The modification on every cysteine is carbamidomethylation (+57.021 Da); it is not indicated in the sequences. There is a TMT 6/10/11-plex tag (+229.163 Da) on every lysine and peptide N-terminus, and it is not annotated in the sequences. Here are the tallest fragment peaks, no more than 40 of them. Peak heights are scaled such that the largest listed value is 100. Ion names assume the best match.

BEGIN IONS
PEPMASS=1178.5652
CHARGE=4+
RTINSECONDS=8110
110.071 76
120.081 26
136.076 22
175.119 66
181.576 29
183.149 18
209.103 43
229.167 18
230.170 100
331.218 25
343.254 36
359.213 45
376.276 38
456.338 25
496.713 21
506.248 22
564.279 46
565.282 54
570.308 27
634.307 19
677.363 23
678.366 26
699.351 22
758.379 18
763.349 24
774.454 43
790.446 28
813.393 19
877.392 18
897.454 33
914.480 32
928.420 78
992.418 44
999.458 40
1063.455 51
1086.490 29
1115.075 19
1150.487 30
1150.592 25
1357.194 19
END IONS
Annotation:
| m/z | ion |
|---|---|
| 110.071 | imm(H) |
| 120.081 | imm(F) |
| 136.076 | imm(Y) |
| 175.119 | y1 |
| 230.170 | tag ion |
| 331.218 | y2 |
| 359.213 | b1 |
| 506.248 | b2 |
| 570.308 | b3-CH4SO |
| 634.307 | b3 |
| 699.351 | b4-CH4SO |
| 763.349 | b4 |
| 813.393 | b5-CH4SO |
| 877.392 | b5 |
| 897.454 | y8-NH3 |
| 914.480 | y8 |
| 928.420 | b6-CH4SO |
| 992.418 | b6 |
| 999.458 | b7-CH4SO |
| 1063.455 | b7 |
| 1086.490 | b8-CH4SO |
| 1150.487 | b8 |
Best hit: EM[Oxidation]QENDASM[Oxidation]QNVVFDYLHATAFQGTPLAQAVEGPSENVRR
Probability correct: 0.90
Alternative assignments: -
Modifications: oxidation on M2 and oxidation on M9; Chemical formula: C198[13C]4H313N56[15N]O69S2; Intensity explained: 62%; Bond coverage: 11 of 39; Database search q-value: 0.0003; Species: Mus musculus; Precursor neutral mass: 4710.232 Da; Residues the ladder does not order: M9-E32, G33-V38

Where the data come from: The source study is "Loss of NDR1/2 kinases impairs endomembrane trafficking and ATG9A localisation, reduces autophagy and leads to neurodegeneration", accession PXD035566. This one is from Mus musculus. Sample details: strain: C57BL/6J background; material: hippocampus; time: postnatal day 20; extract: total proteome (phospho-enrichment flow-through), high-pH reversed-phase fraction; tmt mix: 5 control and 5 Ndr1/2 double knockout hippocampi; fraction: high-pH fraction 4. enzyme=trypsin. Mass spectrometer Orbitrap Eclipse, fragmentation HCD.